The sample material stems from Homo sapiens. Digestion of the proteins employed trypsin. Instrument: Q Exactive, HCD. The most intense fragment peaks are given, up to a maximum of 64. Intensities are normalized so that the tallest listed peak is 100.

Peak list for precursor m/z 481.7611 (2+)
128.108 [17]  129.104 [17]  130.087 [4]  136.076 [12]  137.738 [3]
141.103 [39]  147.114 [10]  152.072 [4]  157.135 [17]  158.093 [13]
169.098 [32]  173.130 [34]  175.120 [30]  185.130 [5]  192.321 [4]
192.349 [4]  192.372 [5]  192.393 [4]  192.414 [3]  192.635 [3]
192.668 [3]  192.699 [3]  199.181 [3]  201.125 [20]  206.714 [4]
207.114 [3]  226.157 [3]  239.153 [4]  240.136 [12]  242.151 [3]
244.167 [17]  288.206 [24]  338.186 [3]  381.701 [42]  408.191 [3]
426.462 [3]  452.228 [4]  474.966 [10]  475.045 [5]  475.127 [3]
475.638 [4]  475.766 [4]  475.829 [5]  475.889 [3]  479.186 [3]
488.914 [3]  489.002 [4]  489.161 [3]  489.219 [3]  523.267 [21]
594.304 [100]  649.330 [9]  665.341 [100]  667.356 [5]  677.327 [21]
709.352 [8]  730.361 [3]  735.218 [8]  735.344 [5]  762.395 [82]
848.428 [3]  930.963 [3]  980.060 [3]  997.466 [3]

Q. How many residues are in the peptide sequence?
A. It has 9 residues.

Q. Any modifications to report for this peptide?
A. No modification to report.

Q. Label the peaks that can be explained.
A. {"175.120": "y(1) +R", "338.186": "y(2) +Y", "452.228": "y(3) +N", "523.267": "y(4) +A", "594.304": "y(5) +A", "665.341": "y(6) +A", "762.395": "y(7) +P", "381.701": "y(7)^2", "201.125": "b(2) +VT", "158.093": "y(1)-17", "173.130": "a(2)", "141.103": "internal-PA-28", "169.098": "internal-PA", "240.136": "internal-PAA", "136.076": "Imm-Y"}

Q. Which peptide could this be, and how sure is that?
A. VTPAAANYR 0.99